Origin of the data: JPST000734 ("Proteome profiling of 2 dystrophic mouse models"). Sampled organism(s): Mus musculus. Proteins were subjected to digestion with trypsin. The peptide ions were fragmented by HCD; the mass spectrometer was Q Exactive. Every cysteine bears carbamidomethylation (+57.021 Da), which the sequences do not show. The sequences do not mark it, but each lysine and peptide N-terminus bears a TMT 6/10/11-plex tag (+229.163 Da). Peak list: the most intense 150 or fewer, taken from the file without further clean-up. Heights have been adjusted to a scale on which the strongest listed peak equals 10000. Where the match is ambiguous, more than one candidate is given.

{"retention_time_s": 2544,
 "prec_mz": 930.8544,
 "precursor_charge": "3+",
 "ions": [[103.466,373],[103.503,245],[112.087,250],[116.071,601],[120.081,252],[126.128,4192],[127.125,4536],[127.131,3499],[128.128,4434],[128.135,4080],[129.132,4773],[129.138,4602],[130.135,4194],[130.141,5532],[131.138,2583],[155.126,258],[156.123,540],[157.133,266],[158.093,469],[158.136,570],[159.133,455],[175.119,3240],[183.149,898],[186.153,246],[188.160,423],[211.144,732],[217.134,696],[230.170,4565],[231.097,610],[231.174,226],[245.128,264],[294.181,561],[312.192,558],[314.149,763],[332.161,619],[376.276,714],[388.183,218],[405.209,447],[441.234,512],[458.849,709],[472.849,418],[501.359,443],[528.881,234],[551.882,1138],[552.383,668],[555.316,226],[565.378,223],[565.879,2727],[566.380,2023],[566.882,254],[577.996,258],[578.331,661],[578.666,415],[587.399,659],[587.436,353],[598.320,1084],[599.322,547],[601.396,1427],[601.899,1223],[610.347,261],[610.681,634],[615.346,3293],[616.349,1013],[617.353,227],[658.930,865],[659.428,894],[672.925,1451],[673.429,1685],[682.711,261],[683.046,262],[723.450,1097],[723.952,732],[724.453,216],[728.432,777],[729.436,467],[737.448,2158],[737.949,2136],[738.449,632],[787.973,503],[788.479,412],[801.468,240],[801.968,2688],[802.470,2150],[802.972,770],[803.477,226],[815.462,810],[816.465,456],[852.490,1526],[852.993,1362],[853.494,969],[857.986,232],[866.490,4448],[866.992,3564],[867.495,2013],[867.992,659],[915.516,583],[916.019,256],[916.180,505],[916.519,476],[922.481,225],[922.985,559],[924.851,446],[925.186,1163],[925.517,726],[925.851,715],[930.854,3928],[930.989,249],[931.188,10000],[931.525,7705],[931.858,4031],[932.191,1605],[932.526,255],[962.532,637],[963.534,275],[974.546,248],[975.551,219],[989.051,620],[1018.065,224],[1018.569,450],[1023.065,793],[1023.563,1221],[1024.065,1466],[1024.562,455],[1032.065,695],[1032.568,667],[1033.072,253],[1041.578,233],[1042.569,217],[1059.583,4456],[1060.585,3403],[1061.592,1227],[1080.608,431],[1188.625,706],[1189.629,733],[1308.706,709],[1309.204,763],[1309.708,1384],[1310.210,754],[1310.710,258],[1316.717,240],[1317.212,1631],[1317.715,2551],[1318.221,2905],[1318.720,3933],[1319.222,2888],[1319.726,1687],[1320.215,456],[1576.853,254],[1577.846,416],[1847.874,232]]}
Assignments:
mz,ion
931.188,p+++ iso1
931.525,p+++ iso2
130.141,reporter ion
129.132,reporter ion
129.138,reporter ion
230.170,whole tag
127.125,reporter ion
1059.583,y9+
866.490,b9++
128.128,reporter ion
130.135,reporter ion
126.128,reporter ion
128.135,reporter ion
931.858,p+++ iso3
930.854,p+++
866.992,b9++ iso1
127.131,reporter ion
1060.585,y9+ iso1
615.346,y5+
175.119,y1+
565.879,b4++
801.968,b8++
131.138,reporter ion
737.448,b7++
802.470,b8++ iso1
737.949,b7++ iso1
566.380,b4++ iso1
867.495,b9++ iso2
673.429,b6++ iso1
1024.065,b12-NH3++ iso1
672.925,b6++
601.396,b5++
1061.592,y9+ iso2
601.899,b5++ iso1
1023.563,b12-NH3++
925.186,p-NH3+++
598.320,y5-NH3+
616.349,y5+ iso1
183.149,internal LP-CO
815.462,y7+
1023.065,b12-H2O++
728.432,y6+
802.972,b8++ iso2
314.149,internal PFS-H2O
1189.629,y10+ iso1
211.144,internal LP
925.517,p-NH3+++ iso1
925.851,p-NH3+++ iso2
1188.625,y10+
217.134,internal PF-CO
1032.065,b12++
1032.568,b12++ iso1
867.992,b9++ iso3
962.532,y8+
738.449,b7++ iso2
332.161,internal PFS
231.097,internal TE
294.181,internal PLT-H2O
312.192,internal PLT
599.322,y5-NH3+ iso1
441.234,internal PLTE
158.093,y1-NH3+
729.436,y6+ iso1
816.465,y7+ iso1
1024.562,b12-NH3++ iso2
405.209,y3+
924.851,p-H2O+++
501.359,b3++
472.849,b2++
963.534,y8+ iso1
245.128,internal PF
566.882,b4++ iso2
1033.072,b12++ iso2
120.081,imm. F
112.087,imm. R-NH3
1041.578,y9-H2O+
617.353,y5+ iso2
231.174,whole tag iso1
803.477,b8++ iso3
388.183,y3-NH3+
Top hit: KKGEAE(+14.02)EEEPFSLPLTER
Assignment confidence: 85%
Elemental formula: C116[13C]12H207N26[15N]3O39
Bond coverage: 14 of 17
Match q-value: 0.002
From protein: Titin (Ttn, A2ASS6)
Location: 16525-16542
Measured neutral mass: 2789.541 Da
Order not fixed by the main ion series: K1-K2, P14-L15, T16-E17